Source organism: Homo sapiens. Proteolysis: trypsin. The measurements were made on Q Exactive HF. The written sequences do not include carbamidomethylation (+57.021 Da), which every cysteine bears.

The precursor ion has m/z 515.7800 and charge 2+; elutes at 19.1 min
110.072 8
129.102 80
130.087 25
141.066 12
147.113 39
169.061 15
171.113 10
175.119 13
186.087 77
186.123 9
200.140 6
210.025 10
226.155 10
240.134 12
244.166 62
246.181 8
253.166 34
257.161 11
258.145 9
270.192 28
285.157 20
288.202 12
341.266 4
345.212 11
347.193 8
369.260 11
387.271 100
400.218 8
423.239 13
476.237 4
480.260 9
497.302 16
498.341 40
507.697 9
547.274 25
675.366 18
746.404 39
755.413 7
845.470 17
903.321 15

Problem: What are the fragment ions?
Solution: 129.102 (y1-18), 130.087 (y1-17), 147.113 (y1), 169.061 (b2-17), 186.087 (b2), 257.161 (a3), 258.145 (y2-18), 285.157 (b3), 347.193 (y3), 400.218 (int. AKAE), 423.239 (y8^2+), 476.237 (y4), 480.260 (y9^2+), 547.274 (y5), 675.366 (y6), 746.404 (y7), 755.413 (b8), 845.470 (y8)

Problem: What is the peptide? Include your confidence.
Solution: ANVAKAEAEK
Confidence in the match: 99%

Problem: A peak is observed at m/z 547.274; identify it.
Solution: The peak at m/z 547.274 is y5: the last 5 residues (AEAEK), charge 1+.